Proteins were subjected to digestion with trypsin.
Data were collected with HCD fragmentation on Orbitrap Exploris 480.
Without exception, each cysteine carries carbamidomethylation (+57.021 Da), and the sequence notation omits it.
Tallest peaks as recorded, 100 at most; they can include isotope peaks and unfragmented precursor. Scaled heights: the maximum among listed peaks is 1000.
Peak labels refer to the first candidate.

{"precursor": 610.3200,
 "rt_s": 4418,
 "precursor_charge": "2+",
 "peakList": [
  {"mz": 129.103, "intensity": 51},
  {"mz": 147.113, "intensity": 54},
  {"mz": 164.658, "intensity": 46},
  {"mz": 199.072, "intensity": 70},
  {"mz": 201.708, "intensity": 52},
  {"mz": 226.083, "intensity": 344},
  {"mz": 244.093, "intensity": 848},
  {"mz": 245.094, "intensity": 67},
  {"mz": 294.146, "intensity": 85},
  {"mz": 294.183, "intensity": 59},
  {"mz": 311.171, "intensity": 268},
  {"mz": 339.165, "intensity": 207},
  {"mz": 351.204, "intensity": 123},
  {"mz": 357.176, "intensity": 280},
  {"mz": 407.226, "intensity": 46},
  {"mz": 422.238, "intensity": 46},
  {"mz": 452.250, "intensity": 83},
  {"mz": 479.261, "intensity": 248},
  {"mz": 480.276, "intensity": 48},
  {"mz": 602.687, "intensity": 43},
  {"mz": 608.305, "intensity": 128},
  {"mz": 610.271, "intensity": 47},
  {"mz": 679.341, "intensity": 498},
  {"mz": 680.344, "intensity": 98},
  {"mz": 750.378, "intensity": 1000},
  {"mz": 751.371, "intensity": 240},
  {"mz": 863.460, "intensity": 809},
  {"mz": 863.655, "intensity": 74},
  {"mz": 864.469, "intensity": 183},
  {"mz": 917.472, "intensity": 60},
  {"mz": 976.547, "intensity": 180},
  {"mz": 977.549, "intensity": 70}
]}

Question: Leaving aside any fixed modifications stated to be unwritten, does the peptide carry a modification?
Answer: No, none.

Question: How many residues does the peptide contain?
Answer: 12 residues in total.

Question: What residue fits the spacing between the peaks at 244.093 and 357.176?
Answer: The distance between the peaks is 113.083, which fits the residue mass of leucine or isoleucine (L/I), 113.084.

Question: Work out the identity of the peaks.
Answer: y1 +K (147.11); y2 +F (294.18); y3 +G (351.20); y4 +A (422.24); y5 +G (479.26); y6 +E (608.31); y7 +A (679.34); y8 +A (750.38); y9 +L (863.46); y10 +I (976.55); b2 +EN (244.09); b3 +I (357.18); y1-H2O (129.10); b2-H2O (226.08); b3-H2O (339.17); b4-H2O (452.25); b2 iso1 (245.09); y7 iso1 (680.34); y9 iso1 (864.47); y10 iso1 (977.55)

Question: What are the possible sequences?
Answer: ENILAAEGAGFK
Match confidence: confident

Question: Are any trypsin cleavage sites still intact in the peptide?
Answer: None.

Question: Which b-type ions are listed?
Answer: b2 and b3.